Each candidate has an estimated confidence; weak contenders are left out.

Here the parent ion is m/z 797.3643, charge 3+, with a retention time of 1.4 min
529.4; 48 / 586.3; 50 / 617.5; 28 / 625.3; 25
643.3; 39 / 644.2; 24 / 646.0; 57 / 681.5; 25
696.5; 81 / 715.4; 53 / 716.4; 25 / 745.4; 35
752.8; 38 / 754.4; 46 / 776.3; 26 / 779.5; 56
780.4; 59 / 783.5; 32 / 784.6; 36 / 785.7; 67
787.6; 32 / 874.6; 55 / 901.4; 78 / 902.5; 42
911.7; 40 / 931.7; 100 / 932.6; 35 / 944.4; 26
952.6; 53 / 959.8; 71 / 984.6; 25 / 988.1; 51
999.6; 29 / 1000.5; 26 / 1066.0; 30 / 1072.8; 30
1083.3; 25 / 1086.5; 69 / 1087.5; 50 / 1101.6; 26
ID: GETQINDQLTGFGQWEYEFK
Match confidence: confident, 99%
PTMs: none; Molecular formula: C108H152N26O36; Error: -6.3 ppm; Share of listed intensity explained: 58%; Backbone bonds with an ion: 13 of 19; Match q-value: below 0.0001; Measured neutral mass: 2389.071 Da
Identified fragments: 529.4 -> b5, 586.3 -> y4, 617.5 -> y9²⁺, 625.3 -> b6-H2O, 643.3 -> b6, 646.0 -> y10²⁺, 681.5 -> b13²⁺, 696.5 -> y11²⁺, 715.4 -> y5, 716.4 -> y5 isotope, 745.4 -> b14²⁺, 752.8 -> y12²⁺, 874.6 -> y14²⁺, 901.4 -> y6, 902.5 -> y6 isotope, 931.7 -> y15²⁺, 984.6 -> b17²⁺, 988.1 -> y16²⁺, 999.6 -> b9, 1086.5 -> y8, 1087.5 -> y8 isotope

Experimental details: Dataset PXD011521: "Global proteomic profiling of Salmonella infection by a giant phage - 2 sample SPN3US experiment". The study profiles the proteome of Salmonella enterica serovar Typhimurium cells infected with the giant phage SPN3US. It compares them with an uninfected culture at 20 minutes post infection. Each sample's gel lane was cut into six slices that were analysed separately. Digestion protease: trypsin. Note that the instrument was LTQ Orbitrap Velos. Low-resolution MS/MS; allow 0.5 m/z on fragment masses.